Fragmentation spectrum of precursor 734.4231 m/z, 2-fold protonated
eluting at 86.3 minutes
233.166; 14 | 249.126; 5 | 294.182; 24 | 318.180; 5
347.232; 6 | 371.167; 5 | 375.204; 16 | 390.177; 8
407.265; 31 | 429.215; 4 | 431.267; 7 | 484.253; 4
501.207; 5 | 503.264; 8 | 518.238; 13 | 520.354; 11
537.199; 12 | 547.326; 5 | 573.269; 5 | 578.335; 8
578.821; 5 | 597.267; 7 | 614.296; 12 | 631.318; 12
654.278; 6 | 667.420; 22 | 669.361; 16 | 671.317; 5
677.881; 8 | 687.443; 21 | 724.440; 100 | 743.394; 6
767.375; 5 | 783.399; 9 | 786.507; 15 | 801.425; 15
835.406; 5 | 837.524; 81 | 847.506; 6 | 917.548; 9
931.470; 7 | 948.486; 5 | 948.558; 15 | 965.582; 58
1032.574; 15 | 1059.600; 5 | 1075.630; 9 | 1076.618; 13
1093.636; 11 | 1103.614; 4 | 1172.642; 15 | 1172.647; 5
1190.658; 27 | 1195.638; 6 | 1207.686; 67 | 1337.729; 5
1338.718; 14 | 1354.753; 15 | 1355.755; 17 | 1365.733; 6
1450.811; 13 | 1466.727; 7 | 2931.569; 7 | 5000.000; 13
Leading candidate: IFNQQIGFLLFK
Conf.: secure, 99%
Mods: none; Formula: C73H110N16O16; Monoisotopic mass: 1466.8286 Da; Mass error: +2.1 ppm; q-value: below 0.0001; Measured neutral mass: 1466.832 Da
Peak annotations:
ion	m/z
y2 +FK	294.182
y3 +L	407.265
y4 +L	520.354
y5 +F	667.420
y6 +G	724.440
y7 +I	837.524
y8 +Q	965.582
y9 +Q	1093.636
y9++	547.326
y10 +N	1207.686
y11 +F	1354.753
y11++	677.881
b3 +IFN	375.204
b4 +Q	503.264
b5 +Q	631.318
b7 +IG	801.425
b8 +F	948.486
y8-NH3	948.558
y9-NH3	1076.618
y10-NH3	1190.658
y11-NH3	1337.729
y11-NH3++	669.361
b5-NH3	614.296
b8-NH3	931.470
a2	233.166
int(IGF)	318.180
int(NQQ)	371.167
int(FNQ)	390.177
int(IGFL)	431.267
int(NQQI)	484.253
int(FNQQ)	518.238
y11 13C	1355.755

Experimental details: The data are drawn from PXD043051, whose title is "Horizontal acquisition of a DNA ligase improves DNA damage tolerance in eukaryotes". organism=Adineta vaga. Sample conditions: material: whole animal soluble protein extract. The protease used was trypsin. Measurements were performed with timsTOF Pro as the instrument.